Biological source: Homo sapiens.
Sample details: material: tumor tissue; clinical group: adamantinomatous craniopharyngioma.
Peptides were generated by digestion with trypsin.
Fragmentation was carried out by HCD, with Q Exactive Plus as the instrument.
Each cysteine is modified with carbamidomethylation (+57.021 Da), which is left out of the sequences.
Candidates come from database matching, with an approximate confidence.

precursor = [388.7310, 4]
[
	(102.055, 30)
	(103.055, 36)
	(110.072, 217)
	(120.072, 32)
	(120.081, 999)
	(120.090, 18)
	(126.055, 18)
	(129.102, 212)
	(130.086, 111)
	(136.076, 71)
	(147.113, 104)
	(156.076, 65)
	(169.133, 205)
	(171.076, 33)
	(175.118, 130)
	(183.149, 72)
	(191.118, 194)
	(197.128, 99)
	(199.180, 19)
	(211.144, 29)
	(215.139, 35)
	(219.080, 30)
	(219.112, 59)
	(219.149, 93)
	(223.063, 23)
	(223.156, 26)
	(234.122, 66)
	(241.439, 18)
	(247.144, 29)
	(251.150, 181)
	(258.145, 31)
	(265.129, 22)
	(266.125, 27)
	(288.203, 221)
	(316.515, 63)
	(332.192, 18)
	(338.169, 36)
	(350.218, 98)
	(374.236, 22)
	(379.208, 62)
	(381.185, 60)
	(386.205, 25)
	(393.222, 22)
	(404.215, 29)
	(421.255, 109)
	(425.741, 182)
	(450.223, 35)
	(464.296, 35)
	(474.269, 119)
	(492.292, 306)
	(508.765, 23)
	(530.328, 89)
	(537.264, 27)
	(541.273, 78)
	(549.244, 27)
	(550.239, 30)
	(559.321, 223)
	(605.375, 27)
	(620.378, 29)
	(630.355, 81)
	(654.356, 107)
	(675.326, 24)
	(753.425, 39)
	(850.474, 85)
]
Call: LHVAALPPVIHQEK, almost certain
PTMs: none | Formula: C72H118N20O18 | Calculated monoisotopic mass: 1550.8933 Da | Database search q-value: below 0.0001 | From protein: Matrix-remodeling-associated protein 5 (MXRA5, Q9NR99) | Organism: Homo sapiens | Measured neutral mass: 1550.895 Da
Fragment annotation: 492.292 -> b5 | 110.072 -> Imm-H | 129.102 -> y1-H2O | 425.741 -> y7++ | 251.150 -> b2 | 474.269 -> y8++ | 130.086 -> y1-NH3 | 421.255 -> b4 | 654.356 -> y5 | 147.113 -> y1 | 350.218 -> b3 | 850.474 -> y7 | 541.273 -> y4 | 316.515 -> y8+++ | 379.208 -> IHQ internal | 753.425 -> y6 | 464.296 -> a5 | 258.145 -> y2-H2O | 102.055 -> Imm-E | 404.215 -> y3 | 605.375 -> b6 | 223.156 -> a2 | 386.205 -> y3-H2O